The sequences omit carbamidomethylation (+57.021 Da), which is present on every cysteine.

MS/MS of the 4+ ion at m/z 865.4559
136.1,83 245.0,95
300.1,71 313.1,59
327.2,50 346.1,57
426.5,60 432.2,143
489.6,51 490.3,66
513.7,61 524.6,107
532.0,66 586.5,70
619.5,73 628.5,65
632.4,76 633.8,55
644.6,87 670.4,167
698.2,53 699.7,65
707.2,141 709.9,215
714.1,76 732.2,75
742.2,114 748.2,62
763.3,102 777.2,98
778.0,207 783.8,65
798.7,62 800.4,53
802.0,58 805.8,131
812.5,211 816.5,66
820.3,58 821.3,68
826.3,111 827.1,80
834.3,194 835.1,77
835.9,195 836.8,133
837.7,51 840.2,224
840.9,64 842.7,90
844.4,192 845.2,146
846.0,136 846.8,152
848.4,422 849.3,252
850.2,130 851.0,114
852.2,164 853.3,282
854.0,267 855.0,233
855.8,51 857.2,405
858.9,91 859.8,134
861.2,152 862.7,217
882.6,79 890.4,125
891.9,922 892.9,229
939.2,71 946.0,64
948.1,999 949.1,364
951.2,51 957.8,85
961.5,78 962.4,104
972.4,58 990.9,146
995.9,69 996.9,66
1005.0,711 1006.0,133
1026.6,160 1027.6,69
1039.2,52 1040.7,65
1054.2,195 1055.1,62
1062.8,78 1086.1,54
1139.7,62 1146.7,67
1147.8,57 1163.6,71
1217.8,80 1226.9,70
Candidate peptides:
1) DNPEHQAALAAHGIGAIDLLVVNLYPFEETLK (0.90)
PTMs: none | Molecular formula: C157H244N40O48 | Mass error: +1.8 ppm | Intensity explained: 30% | Protein's organism: Methylorubrum extorquens | Stretches of unproven order: D1-P3, E4-A10, A11-G15, A16-I17, V22-N23, Y25-F27, E29-K32
Matched peaks:
ion	m/z
imm. Y	136.1
b3	327.2
b8^2 or y7^2	432.2
y4	490.3
b10^2	524.6
y5	619.5
b15^2	742.2
b17^2	834.3
p-H2O^4	861.2
b18^2	891.9
b19^2	948.1
b20^2	1005.0
y8	1026.6
y8+i	1027.6
b21^2	1054.2
y9	1139.7

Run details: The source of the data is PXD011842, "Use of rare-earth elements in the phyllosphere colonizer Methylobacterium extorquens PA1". In terms of species, the sample is from Methylorubrum extorquens PA1. Experimental condition: strain: PA1; material: bacterial cells; setting: in planta (Arabidopsis thaliana phyllosphere). Protein digestion was performed with trypsin. Fragmentation was carried out by HCD, with Orbitrap Fusion as the instrument. Expect fragment mass errors of up to 0.5 m/z.